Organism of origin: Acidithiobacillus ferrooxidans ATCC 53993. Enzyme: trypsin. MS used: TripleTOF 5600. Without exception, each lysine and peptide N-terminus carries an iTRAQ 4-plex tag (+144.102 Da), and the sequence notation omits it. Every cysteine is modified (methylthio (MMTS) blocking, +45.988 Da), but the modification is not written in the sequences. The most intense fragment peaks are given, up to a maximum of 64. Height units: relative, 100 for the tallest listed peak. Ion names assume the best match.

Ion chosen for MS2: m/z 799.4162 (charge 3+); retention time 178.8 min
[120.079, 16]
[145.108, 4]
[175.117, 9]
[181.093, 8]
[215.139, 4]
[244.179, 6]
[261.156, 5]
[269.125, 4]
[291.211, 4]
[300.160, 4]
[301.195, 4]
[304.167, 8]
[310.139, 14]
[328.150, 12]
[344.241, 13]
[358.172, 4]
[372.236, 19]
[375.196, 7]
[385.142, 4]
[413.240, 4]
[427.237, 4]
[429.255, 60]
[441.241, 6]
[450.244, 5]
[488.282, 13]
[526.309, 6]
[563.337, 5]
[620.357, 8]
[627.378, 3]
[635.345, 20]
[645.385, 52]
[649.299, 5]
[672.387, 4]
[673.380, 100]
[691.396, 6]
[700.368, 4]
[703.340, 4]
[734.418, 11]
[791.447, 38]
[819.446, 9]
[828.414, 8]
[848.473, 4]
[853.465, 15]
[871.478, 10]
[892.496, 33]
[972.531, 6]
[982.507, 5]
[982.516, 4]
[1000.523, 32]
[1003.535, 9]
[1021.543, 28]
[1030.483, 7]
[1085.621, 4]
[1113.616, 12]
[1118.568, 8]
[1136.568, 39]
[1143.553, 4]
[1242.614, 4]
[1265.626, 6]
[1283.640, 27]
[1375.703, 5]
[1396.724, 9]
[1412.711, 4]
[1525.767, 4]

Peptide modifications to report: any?
Modifications to report: none.

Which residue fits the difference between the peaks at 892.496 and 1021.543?
Delta = 129.047; match: glutamate (E) (residue mass 129.043).

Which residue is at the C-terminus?
The residue is arginine (R).

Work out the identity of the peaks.
120.079  imm(F)
145.108  intact tag
175.117  y_1+
244.179  b_1+
301.195  b_2+
304.167  y_2+
310.139  int. PTE-H2O
328.150  int. PTE
344.241  a_3+
358.172  y_3-NH3+
372.236  b_3+
375.196  y_3+
429.255  b_4+
488.282  y_4+
526.309  b_5+
635.345  y_5+
645.385  a_6+
673.380  b_6+
734.418  y_6+
791.447  y_7+
853.465  b_8-H2O+
871.478  b_8+
892.496  y_8+
972.531  a_9+
982.516  b_9-H2O+
1000.523  b_9+
1003.535  y_9-H2O+
1021.543  y_9+
1113.616  b_10+
1118.568  y_10-H2O+
1136.568  y_10+
1265.626  y_11-H2O+
1283.640  y_11+
1375.703  b_12+
1396.724  y_12+
1525.767  y_13+

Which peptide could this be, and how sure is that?
VGAGPFPTELFDETGVFLAER
Posterior probability: 99%
Alternative assignments: none

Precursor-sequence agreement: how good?
Calc. m/z 799.4133, error +3.6 ppm.